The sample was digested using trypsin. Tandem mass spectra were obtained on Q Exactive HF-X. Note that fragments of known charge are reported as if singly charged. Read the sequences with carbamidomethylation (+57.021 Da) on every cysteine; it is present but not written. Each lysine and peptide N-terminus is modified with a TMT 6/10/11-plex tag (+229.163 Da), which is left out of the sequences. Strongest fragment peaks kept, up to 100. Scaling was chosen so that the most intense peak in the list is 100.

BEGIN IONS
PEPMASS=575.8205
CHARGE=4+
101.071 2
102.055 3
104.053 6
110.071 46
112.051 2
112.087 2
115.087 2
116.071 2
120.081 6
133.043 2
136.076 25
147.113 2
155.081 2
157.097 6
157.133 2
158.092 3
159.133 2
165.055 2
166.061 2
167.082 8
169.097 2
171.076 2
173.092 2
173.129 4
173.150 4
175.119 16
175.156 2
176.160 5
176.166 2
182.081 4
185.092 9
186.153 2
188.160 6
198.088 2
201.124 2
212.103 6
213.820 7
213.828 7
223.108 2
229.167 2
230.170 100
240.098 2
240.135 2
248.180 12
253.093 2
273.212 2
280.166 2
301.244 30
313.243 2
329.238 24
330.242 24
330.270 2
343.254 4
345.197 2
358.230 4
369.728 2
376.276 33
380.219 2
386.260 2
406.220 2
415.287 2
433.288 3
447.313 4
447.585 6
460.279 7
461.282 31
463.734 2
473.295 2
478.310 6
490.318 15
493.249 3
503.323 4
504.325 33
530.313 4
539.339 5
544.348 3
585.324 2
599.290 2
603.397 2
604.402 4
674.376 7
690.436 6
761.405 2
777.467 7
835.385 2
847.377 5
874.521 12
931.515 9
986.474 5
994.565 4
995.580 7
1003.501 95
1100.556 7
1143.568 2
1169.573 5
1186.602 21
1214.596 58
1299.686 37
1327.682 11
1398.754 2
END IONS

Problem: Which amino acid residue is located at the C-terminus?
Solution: It is lysine (K).

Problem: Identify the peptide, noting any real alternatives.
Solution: {"GASGTREDPNLVPSISNK": "secure"}

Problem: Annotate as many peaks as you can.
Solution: 376.276 is y1 +K, 490.318 is y2 +N, 690.436 is y4 +IS, 777.467 is y5 +S, 874.521 is y6 +P, 358.230 is b2 +GA, 380.219 is b6++, 1003.501 is b8 +ED, 1100.556 is b9 +P, 1214.596 is b10 +N, 1327.682 is b11 +L, 473.295 is y2-NH3, 585.324 is b5-H2O, 986.474 is b8-NH3, 493.249 is b8-H2O++, 599.290 is b10-NH3++, 1186.602 is a10, 1299.686 is a11, 102.055 is imm. E, 112.087 is imm. R-NH3, 230.170 is intact tag

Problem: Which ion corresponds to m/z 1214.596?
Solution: m/z 1214.596 = b10; the first 10 residues (GASGTREDPN), charge 1+.

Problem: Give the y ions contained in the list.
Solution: y1, y2, y4, y5 and y6.

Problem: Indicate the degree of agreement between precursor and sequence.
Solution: theoretical_mz=575.8207; error=-0.4 ppm.

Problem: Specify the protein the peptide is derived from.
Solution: Cytochrome c oxidase subunit 5B, mitochondrial (COX5B, P10606), residues 69 to 86.